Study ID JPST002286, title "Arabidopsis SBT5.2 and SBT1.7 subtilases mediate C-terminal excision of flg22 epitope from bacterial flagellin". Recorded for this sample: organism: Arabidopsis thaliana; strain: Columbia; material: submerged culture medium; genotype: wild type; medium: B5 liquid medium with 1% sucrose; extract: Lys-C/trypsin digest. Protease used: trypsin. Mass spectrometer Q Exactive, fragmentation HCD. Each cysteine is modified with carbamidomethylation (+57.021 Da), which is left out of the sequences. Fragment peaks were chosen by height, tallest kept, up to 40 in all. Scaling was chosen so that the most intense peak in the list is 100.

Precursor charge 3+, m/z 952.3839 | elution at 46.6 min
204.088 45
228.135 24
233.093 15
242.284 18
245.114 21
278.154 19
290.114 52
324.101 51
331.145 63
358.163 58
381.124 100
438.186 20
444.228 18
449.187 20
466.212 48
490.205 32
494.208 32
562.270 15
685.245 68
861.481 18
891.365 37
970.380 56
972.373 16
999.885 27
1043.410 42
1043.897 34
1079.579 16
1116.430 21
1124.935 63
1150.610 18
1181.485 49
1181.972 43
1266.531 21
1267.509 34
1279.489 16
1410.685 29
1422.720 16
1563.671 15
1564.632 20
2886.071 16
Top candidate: YCGLLYSGCPGERPCDGLDSCCMK - 90%
Modifications: only the fixed ones
Calculated monoisotopic mass: 2854.1311 Da
Cleavages seen: 11 of 23
Fragment assignments:
381.124  b3
685.245  y5
331.145  int CGL
1124.935  y19 2+
970.380  y8
324.101  b2
1181.485  y20 2+
466.212  a4
1043.410  y18 2+
891.365  y15 2+
494.208  b4
999.885  y17 2+
1266.531  y22 2+
1116.430  y19-NH3 2+
438.186  y3
278.154  y2
444.228  int CGLL